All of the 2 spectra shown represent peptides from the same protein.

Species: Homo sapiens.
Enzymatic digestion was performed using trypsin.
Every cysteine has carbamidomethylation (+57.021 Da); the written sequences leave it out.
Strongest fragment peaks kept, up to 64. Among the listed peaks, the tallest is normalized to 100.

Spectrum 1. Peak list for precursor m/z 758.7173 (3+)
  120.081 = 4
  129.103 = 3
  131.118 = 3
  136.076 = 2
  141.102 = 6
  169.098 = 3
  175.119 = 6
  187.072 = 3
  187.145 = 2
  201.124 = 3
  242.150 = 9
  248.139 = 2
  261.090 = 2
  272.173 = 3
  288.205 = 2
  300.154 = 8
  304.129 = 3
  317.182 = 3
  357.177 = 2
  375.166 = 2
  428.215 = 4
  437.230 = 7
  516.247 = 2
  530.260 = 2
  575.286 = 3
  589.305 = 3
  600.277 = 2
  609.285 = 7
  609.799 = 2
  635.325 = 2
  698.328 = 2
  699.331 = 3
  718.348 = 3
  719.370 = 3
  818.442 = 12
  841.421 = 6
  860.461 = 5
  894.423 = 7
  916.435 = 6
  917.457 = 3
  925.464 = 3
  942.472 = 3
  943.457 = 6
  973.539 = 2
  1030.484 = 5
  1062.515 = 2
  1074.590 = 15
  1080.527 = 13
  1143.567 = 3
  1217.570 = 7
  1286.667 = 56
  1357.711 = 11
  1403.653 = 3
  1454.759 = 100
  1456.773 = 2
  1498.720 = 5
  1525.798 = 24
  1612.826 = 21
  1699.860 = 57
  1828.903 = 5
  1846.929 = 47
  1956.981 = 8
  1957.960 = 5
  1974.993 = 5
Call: ADLQFSSAPAPDTLK[+14.0157]ESQAQR, probability 0.90
Fragment matches:
F immonium: 120.08
internal AP-CO: 141.10
internal AP: 169.10
y1: 175.12
b2: 187.07
internal LQ: 242.15
b3: 300.15
internal DLQ: 357.18
b4: 428.22
b5: 575.29
y5: 589.31
y11-NH3^2: 635.33
y6: 718.35
y13-NH3^2: 719.37
y16-H2O^2: 841.42
y7: 860.46
y8: 973.54
y9: 1074.59
y11: 1286.67
y12: 1357.71
y13: 1454.76
y14: 1525.80
y15: 1612.83
y16: 1699.86
y17-H2O: 1828.90
y17: 1846.93
y18-H2O: 1956.98
y18-NH3: 1957.96
y18: 1974.99

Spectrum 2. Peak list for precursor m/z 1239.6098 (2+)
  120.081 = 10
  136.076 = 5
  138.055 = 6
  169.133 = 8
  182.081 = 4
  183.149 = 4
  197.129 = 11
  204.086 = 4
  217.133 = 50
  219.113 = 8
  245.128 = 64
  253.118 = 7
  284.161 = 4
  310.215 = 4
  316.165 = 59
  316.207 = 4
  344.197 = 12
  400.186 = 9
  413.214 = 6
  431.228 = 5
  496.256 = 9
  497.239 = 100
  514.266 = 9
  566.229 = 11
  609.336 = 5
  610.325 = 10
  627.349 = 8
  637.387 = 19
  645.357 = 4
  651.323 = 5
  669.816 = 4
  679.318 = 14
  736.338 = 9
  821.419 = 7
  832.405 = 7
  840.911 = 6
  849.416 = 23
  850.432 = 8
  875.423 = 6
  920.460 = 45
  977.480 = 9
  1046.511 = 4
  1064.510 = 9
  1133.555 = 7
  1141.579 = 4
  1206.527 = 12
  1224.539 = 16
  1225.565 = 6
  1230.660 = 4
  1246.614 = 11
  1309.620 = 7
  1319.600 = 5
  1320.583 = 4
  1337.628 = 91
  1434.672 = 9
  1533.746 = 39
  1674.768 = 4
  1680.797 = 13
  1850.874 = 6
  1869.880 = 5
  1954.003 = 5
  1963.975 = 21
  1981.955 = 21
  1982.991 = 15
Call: AHNQDLGLAGSCLPVFSTLPFAY, probability 0.99
Fragment matches:
F immonium: 120.08
Y immonium: 136.08
internal PV-CO: 169.13
y1: 182.08
internal PV: 197.13
internal PF-CO: 217.13
internal FA: 219.11
internal PF: 245.13
y2: 253.12
internal PFA: 316.17
internal PVF: 344.20
y3: 400.19
internal PVFS: 431.23
y4: 497.24
b5: 566.23
y5: 610.33
internal PVFSTL: 645.36
a6: 651.32
b6: 679.32
b7: 736.34
b8-NH3: 832.41
b16^2: 840.91
b8: 849.42
b17-H2O^2: 875.42
b9: 920.46
b10: 977.48
b11-H2O: 1046.51
b11: 1064.51
y10: 1141.58
b12-H2O: 1206.53
b12: 1224.54
b13-H2O: 1319.60
b13-NH3: 1320.58
b13: 1337.63
b14: 1434.67
b15: 1533.75
b16: 1680.80
b18-H2O: 1850.87
b19-H2O: 1963.98
b19: 1981.96

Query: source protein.
Collagen alpha-4(IV) chain (COL4A4, P53420).